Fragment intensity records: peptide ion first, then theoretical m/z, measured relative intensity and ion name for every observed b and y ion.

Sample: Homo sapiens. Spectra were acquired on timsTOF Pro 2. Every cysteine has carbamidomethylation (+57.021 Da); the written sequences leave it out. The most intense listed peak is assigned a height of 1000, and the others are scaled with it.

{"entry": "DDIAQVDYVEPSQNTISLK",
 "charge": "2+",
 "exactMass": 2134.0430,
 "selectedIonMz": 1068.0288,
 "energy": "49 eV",
 "mz_array": [260.197, 344.145, 347.229, 415.182, 460.313, 543.241, 561.361, 642.309, 675.404, 757.336, 803.462, 890.494, 920.400, 987.547, 1019.468, 1116.589, 1148.511, 1215.658, 1332.595, 1378.721, 1493.748, 1592.817],
 "intensity_array": [290, 1000, 271, 846, 263, 468, 202, 880, 825, 263, 237, 553, 614, 649, 354, 162, 314, 213, 221, 447, 154, 80],
 "ion": ["y2", "b3", "y3", "b4", "y4", "b5", "y5", "b6", "y6", "b7", "y7", "y8", "b8", "y9", "b9", "y10", "b10", "y11", "b12", "y12", "y13", "y14"]}

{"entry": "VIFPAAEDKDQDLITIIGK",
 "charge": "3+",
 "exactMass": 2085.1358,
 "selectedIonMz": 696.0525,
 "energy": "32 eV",
 "mz_array": [204.134, 213.160, 317.218, 360.228, 379.263, 430.302, 531.350, 599.355, 622.366, 644.434, 679.880, 744.401, 757.518, 779.920, 815.438, 863.965, 872.545, 937.499, 994.041, 1000.604, 1115.631, 1243.726, 1358.753],
 "intensity_array": [132, 72, 317, 173, 79, 105, 252, 44, 86, 152, 104, 185, 157, 251, 116, 1000, 89, 352, 75, 63, 108, 42, 82],
 "ion": ["y2", "b2", "y3", "b3", "y7²⁺", "y4", "y5", "b6", "y11²⁺", "y6", "y12²⁺", "y13²⁺", "y7", "y14²⁺", "y15²⁺", "y16²⁺", "y8", "y17²⁺", "y18²⁺", "y9", "y10", "y11", "y12"]}

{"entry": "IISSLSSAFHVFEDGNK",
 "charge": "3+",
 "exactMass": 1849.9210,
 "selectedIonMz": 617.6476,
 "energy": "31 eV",
 "mz_array": [433.204, 522.280, 562.247, 709.315, 769.368, 812.884, 1092.511, 1163.548],
 "intensity_array": [239, 391, 271, 194, 342, 1000, 468, 194],
 "ion": ["y4", "b10²⁺", "y5", "y6", "y14²⁺", "y15²⁺", "y9", "y10"]}

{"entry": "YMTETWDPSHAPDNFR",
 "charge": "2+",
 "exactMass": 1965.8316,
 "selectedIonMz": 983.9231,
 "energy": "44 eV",
 "mz_array": [295.111, 396.159, 436.230, 525.201, 626.249, 648.310, 719.347, 812.328, 856.406, 927.355, 943.438, 1040.491, 1155.518, 1248.499, 1319.536, 1442.645, 1531.616],
 "intensity_array": [592, 720, 548, 1000, 745, 554, 497, 312, 580, 605, 669, 522, 344, 644, 115, 198, 204],
 "ion": ["b2", "b3", "y3", "b4", "b5", "y5", "y6", "b6", "y7", "b7", "y8", "y9", "y10", "b10", "b11", "y12", "b13"]}

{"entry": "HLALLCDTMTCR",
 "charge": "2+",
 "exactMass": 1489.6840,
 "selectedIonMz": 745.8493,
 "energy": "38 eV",
 "mz_array": [251.150, 322.187, 435.271, 548.355, 567.238, 668.285, 708.386, 783.312, 823.413, 924.461, 943.343, 1055.501, 1056.427, 1169.511, 1240.548, 1316.580, 1353.632],
 "intensity_array": [652, 523, 438, 293, 250, 297, 254, 242, 266, 309, 234, 164, 1000, 375, 656, 176, 660],
 "ion": ["b2", "b3", "b4", "b5", "y4", "y5", "b6", "y6", "b7", "b8", "y7", "b9", "y8", "y9", "y10", "b11", "y11"]}